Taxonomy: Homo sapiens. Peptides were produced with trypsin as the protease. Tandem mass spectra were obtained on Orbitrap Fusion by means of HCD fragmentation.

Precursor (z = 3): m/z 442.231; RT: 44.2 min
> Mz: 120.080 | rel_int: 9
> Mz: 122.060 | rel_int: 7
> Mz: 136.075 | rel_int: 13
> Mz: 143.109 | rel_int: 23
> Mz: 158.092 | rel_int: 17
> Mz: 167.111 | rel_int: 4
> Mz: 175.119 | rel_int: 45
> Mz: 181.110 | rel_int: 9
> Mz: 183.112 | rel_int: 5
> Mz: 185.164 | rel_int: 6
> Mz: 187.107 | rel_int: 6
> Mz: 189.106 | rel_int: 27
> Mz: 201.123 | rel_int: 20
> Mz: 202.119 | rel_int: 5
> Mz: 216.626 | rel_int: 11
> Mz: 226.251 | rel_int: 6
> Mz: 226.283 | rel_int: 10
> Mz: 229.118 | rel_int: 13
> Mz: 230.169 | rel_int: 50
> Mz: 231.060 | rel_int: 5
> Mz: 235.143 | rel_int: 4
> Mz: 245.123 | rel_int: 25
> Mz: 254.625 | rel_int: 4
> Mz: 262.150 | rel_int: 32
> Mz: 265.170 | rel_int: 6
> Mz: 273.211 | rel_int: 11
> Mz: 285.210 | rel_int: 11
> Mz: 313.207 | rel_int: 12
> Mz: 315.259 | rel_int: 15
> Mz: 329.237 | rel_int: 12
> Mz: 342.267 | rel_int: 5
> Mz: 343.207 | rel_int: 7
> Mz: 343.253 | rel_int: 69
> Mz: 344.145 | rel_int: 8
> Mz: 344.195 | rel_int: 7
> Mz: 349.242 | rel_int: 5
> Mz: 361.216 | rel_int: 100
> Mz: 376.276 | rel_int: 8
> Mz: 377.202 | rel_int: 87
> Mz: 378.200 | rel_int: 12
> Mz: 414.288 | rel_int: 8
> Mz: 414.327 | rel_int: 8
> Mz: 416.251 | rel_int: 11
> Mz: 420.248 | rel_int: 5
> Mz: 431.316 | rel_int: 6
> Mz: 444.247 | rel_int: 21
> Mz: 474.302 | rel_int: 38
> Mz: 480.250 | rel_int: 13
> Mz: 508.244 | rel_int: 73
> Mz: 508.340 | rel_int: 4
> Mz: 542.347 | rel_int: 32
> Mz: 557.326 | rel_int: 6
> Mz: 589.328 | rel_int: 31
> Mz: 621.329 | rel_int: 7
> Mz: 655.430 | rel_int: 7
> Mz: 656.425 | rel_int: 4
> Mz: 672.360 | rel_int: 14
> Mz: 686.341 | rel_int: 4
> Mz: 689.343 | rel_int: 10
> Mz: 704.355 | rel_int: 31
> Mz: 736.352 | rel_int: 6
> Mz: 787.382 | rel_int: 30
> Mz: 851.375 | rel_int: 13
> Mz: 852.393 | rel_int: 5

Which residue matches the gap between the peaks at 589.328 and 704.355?
Subtraction gives 115.027, which matches the residue mass of aspartate (D) (115.027).

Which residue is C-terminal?
Arginine, written R.

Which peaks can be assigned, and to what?
y1 175.119, y2 262.150, y3 361.216, y3++ 181.110, y4 474.302, y5 589.328, y6 704.355, b1 377.202, b2 508.244, b3 621.329, b4 736.352, b5 851.375, y1-NH3 158.092, y2-NH3 245.123, y3-H2O 343.207, y3-NH3 344.195, y6-H2O 686.341, b2-CH4SO 444.247, b3-CH4SO 557.326, b4-CH4SO 672.360, b5-CH4SO 787.382, a2 480.250, internal VS 187.107, internal LD-CO 201.123, internal LD 229.118, internal DD 231.060, internal LDD 344.145, tag ion 230.169

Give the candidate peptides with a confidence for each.
(tmt)-M(ox)MLDDIVSR
Estimated probability: 0.99
Not ruled out: none